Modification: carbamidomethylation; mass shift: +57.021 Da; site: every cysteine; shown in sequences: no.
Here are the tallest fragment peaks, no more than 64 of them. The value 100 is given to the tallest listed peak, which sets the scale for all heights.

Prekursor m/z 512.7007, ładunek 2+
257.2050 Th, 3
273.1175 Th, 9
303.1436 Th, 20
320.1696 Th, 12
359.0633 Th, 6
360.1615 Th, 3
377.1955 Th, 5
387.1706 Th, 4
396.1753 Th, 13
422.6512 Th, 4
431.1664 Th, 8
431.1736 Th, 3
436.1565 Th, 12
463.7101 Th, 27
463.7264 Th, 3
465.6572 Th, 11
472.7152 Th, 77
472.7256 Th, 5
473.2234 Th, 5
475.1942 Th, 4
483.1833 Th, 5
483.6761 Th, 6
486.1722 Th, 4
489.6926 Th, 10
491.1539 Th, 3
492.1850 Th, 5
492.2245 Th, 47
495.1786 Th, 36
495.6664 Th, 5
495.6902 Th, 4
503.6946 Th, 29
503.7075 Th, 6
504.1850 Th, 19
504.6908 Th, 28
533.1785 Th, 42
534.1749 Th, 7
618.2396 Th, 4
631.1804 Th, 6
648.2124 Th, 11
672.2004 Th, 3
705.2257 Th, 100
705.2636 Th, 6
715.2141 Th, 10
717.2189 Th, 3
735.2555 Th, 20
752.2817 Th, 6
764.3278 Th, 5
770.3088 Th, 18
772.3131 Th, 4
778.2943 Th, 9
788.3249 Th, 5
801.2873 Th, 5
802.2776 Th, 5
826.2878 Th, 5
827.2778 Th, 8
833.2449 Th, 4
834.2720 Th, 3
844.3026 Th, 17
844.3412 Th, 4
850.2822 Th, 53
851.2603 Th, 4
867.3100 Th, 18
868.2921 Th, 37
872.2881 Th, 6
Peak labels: [(273.12, "y2-NH3"), (303.14, "b2-NH3"), (320.17, "b2"), (359.06, "internal DY[+79.9663]"), (377.20, "b3"), (422.65, "y6-NH3^2"), (431.17, "y6^2"), (463.71, "p-H3PO4^2"), (475.19, "b4-NH3"), (492.22, "b4"), (503.69, "p-H2O^2"), (504.19, "p-NH3^2"), (533.18, "y3"), (631.18, "y4-NH3"), (648.21, "y4"), (705.23, "y5"), (735.26, "b5"), (833.24, "b6-NH3"), (844.30, "y6-NH3"), (850.28, "b6")]
Match: YRGDY[+79.9663]DR (confidence 99%)
Theoretical neutral mass: 1023.3811 Da; Precursor mass error: +5.6 ppm; Intensity explained: 51%; Protein: Heterogeneous nuclear ribonucleoprotein U-like protein 2 (HNRNPUL2, Q1KMD3); Position in protein: 694-700; Neutral mass: 1023.387 Da

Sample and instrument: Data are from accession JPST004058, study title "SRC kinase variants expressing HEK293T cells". Sampled organism(s): Homo sapiens. Sample conditions: strain: HEK293T; material: cell lysate; extract: TiO2 phosphopeptide enrichment. Proteins were proteolysed with trypsin.